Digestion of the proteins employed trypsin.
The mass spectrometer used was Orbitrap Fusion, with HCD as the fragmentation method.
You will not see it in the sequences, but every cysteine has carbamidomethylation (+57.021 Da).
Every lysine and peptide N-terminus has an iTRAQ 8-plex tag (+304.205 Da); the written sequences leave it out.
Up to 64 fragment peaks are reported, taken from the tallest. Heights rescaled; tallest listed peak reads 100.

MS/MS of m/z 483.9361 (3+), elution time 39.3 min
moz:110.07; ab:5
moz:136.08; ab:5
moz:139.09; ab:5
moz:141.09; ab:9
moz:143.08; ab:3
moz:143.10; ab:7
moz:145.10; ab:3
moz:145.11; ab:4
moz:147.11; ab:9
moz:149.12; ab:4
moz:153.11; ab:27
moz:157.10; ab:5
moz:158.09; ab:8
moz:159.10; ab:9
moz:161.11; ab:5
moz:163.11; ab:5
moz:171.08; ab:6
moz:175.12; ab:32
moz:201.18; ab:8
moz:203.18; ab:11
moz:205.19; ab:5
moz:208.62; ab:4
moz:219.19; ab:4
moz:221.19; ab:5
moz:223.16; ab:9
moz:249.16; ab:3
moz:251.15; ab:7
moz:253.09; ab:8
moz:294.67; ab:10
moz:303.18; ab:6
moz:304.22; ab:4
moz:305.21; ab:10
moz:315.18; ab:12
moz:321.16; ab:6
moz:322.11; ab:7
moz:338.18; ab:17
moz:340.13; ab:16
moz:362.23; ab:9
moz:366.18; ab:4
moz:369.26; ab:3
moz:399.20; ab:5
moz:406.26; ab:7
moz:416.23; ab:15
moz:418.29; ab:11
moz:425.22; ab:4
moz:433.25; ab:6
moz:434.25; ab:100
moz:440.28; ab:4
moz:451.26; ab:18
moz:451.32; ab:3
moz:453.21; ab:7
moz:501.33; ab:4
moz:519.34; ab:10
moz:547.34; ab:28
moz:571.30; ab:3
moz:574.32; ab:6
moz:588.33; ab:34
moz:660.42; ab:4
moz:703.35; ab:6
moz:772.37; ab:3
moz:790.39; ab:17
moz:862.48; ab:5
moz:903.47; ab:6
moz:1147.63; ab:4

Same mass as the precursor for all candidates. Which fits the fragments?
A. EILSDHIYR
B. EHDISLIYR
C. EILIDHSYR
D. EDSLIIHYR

Answer: A (EILSDHIYR). The counts of b and y ions that match are 12 for A, 4 for B, 8 for C and 7 for D.

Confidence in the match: 99%
Fragment matches:
mz,ion
110.07,immonium H
136.08,immonium Y
158.09,y1-NH3
175.12,y1
223.16,internal HI-CO
251.15,internal HI
253.09,internal DH
294.67,y4^2
321.16,y2-NH3
322.11,internal SDH-H2O
338.18,y2
340.13,internal SDH
366.18,internal DHI
406.26,a1
433.25,y3-H2O
434.25,b1
451.26,y3
453.21,internal LSDH
519.34,a2
547.34,b2
571.30,y4-NH3
588.33,y4
660.42,b3
703.35,y5
772.37,y6-H2O
790.39,y6
862.48,b5
903.47,y7